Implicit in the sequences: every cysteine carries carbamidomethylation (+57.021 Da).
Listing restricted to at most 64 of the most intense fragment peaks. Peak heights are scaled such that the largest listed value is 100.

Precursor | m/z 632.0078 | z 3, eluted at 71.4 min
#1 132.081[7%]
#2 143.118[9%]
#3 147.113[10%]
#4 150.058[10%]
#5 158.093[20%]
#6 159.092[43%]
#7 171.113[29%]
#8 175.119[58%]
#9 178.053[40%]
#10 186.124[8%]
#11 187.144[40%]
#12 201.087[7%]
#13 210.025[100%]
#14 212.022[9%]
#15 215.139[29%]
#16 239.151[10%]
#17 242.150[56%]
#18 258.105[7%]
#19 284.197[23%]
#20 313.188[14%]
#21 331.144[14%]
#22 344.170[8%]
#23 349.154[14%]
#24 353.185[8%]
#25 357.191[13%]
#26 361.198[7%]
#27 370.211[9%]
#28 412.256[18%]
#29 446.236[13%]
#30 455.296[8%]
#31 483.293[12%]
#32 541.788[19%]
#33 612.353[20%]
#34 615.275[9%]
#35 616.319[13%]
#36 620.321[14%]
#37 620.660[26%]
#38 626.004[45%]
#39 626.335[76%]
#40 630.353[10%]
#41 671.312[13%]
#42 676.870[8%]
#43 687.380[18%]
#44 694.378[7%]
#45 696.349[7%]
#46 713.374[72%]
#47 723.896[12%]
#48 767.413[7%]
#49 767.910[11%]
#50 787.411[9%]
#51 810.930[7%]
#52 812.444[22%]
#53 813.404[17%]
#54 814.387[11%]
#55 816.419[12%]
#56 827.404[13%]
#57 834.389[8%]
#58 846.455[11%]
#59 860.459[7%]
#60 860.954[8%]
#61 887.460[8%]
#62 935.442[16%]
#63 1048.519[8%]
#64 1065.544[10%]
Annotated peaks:
- 175.119: y1+
- 361.198: y2+
- 616.319: y5+
- 713.374: y6+
- 357.191: y6++
- 812.444: y7+
- 612.353: y11++
- 676.870: y12++
- 671.312: b5+
- 827.404: b7+
- 541.788: b9++
- 723.896: b13++
- 767.413: b14++
- 860.459: b15++
- 158.093: y1-NH3+
- 344.170: y2-NH3+
- 696.349: y6-NH3+
- 810.930: y14-NH3++
- 1065.544: b9-NH3+
- 626.004: precursor-H2O+++
- 626.335: precursor-NH3+++
- 353.185: PPAS internal
- 159.092: imm. W
- 767.910: b14++ 13C
- 860.954: b15++ 13C
First choice: QQREEGVVRVPPASWR - 99%
PTMs: none
Theoretical neutral mass: 1892.9969 Da
Source protein: Uncharacterized protein (LtaPh_1612200, A0A640KCQ4)
Protein positions: 476-491
Organism: Leishmania tarentolae
Neutral mass: 1893.002 Da
Order taken from the database: Q1-E4, G6-V7, V8-R9, P12-A13

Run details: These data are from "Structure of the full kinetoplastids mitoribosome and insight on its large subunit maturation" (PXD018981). Species listed for the study: Leishmania tarentolae and Trypanosoma cruzi cruzi. Enzymatic digestion was performed using trypsin. Spectra were acquired by HCD fragmentation; the instrument was Q Exactive.